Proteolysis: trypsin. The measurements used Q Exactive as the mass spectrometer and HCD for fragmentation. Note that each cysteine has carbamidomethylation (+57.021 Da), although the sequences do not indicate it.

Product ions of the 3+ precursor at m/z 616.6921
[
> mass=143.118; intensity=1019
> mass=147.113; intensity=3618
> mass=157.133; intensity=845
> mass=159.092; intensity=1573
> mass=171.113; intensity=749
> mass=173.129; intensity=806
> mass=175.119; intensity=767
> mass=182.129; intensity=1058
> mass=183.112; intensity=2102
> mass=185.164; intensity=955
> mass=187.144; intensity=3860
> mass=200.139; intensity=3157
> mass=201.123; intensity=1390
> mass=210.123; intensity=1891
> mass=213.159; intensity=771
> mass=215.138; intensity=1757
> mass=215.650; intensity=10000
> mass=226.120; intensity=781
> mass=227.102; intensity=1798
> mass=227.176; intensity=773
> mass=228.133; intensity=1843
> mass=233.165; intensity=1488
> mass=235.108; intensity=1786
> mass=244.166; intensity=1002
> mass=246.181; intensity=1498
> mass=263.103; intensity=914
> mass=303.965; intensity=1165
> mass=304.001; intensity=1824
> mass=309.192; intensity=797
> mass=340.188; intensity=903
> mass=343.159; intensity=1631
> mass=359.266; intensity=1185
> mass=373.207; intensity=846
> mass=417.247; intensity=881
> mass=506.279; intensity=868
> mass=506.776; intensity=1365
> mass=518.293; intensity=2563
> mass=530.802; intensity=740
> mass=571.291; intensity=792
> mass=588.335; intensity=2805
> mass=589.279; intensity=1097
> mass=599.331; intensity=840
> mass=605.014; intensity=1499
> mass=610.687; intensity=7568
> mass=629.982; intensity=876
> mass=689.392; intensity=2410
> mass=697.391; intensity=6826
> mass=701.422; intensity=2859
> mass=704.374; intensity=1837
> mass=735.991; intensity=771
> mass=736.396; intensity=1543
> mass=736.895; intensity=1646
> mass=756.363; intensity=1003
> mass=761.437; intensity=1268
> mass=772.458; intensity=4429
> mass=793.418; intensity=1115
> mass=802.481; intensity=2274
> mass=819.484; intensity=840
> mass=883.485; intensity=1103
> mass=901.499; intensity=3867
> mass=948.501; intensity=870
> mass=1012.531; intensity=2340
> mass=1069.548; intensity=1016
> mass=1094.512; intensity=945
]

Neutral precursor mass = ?
Subtract 1.00728 from the m/z and multiply the result by 3: 1847.054 Da.

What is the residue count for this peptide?
A total of 17 residues.

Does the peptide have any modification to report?
Modifications to report: none.

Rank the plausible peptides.
QVVKPPGLQEAINDLVK - confident, 99%

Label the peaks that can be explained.
y1 147.113, y2 246.181, y3 359.266, y5 588.335, y6 701.422, y7 772.458, y8 901.499, y13(2+) 697.391, y14(2+) 761.437, b2 228.133, y8-H2O 883.485, y9-NH3 1012.531, y9-H2O(2+) 506.279, y9-NH3(2+) 506.776, b2-H2O 210.123, b3-H2O 309.192, b7-NH3 689.392, b8-NH3 802.481, b14-H2O(2+) 736.396, b14-NH3(2+) 736.895, a2 200.139, prec-H2O(3+) 610.687, internal GL-CO 143.118, internal GL 171.113, internal LV-CO 185.164, internal LV 213.159, internal IND 343.159

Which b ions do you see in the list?
b2.